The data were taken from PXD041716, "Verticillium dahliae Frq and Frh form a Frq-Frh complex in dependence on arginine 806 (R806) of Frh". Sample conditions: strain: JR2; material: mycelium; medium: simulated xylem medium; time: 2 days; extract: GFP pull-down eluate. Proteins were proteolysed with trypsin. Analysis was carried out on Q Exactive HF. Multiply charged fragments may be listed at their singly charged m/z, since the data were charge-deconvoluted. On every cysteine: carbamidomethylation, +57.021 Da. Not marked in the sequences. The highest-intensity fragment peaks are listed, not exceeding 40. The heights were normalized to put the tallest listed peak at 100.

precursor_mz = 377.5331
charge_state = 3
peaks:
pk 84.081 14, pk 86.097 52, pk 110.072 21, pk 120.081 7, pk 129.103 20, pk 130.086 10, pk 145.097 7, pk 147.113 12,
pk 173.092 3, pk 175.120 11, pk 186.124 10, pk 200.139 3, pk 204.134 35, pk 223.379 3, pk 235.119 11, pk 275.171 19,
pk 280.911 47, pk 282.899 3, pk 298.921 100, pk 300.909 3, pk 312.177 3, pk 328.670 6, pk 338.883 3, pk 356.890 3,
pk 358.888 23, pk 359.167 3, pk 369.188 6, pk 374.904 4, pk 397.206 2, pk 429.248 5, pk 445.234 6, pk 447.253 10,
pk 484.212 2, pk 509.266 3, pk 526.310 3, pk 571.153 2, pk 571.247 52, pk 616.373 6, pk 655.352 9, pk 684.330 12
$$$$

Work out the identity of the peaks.
147.113: y1, 204.134: y2, 275.171: y3, 447.253: y5, 359.167: b3, 571.247: b5, 684.330: b6, 129.103: y1-H2O, 130.086: y1-NH3, 186.124: y2-H2O, 429.248: y5-H2O, 369.188: DRP internal, 397.206: PDLA internal, 484.212: DRPD internal, 84.081: imm(K-NH3), 86.097: imm(L/I)

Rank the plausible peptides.
SDRPDLATAGK - confident, 99%

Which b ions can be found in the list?
b3, b5 and b6.

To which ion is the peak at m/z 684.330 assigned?
mz=684.330; ion=b6; description=the first 6 residues (SDRPDL), charge 1+